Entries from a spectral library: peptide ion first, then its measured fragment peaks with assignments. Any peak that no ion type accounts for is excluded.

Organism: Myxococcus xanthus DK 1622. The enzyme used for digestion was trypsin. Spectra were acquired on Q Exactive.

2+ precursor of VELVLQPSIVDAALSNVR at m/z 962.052
```
175.119, 4% y(1)
185.165, 7% int LV-CO
201.124, 5% a(2)
213.160, 10% int LV
229.119, 25% b(2)
242.150, 6% int LQ
243.134, 4% int EL
324.192, 3% b(3)-H2O
326.244, 2% int LVL
341.219, 6% int VLQ
342.202, 44% b(3)
357.176, 2% int VDAA
397.245, 1% int PSIV
413.276, 7% a(4)
441.270, 14% b(4)
455.287, 7% int ELVL
475.263, 3% y(4)
526.362, 3% a(5)
554.357, 5% b(5)
588.348, 2% y(5)
659.385, 1% y(6)
676.369, 2% y(13)-H2O++
682.414, 3% b(6)
730.419, 12% y(7)
845.448, 6% y(8)
944.516, 7% y(9)
1144.634, 5% y(11)
1223.672, 1% y(12)-H2O
1224.670, 2% y(12)-NH3
1241.686, 100% y(12)
1351.734, 3% y(13)-H2O
1352.715, 8% y(13)-NH3
1369.747, 14% y(13)
1482.831, 15% y(14)
1581.900, 1% y(15)
```
Confidence: secure, 99%

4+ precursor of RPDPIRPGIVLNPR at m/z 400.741
```
112.087, 6% imm R-NH3
136.590, 4% y(2)++
157.109, 10% y(1)-H2O
158.093, 8% y(1)-NH3
175.119, 51% y(1)
176.585, 19% b(3)-NH3++
185.165, 5% int IV-CO
213.159, 3% int IV
228.134, 8% int LN
250.152, 3% y(4)++
254.160, 17% b(2)
255.145, 31% y(2)-NH3
272.172, 83% y(2)
351.178, 5% b(3)-H2O
352.160, 6% b(3)-NH3
367.245, 4% int PIR
368.215, 12% b(6)++
369.188, 94% b(3)
386.215, 75% y(3)
436.741, 3% b(8)-NH3++
445.254, 62% b(8)++
466.239, 2% b(4)
482.273, 3% y(4)-NH3
492.791, 2% b(9)-H2O++
493.285, 2% b(9)-NH3++
499.299, 82% y(4)
501.796, 100% b(9)++
521.320, 5% int PIRPG
551.330, 67% b(10)++
598.366, 11% y(5)
607.872, 10% b(11)++
616.382, 4% y(11)++
634.405, 10% int PIRPGI
718.396, 3% b(6)-NH3
872.473, 3% b(8)-NH3
```
Confidence: secure, 99%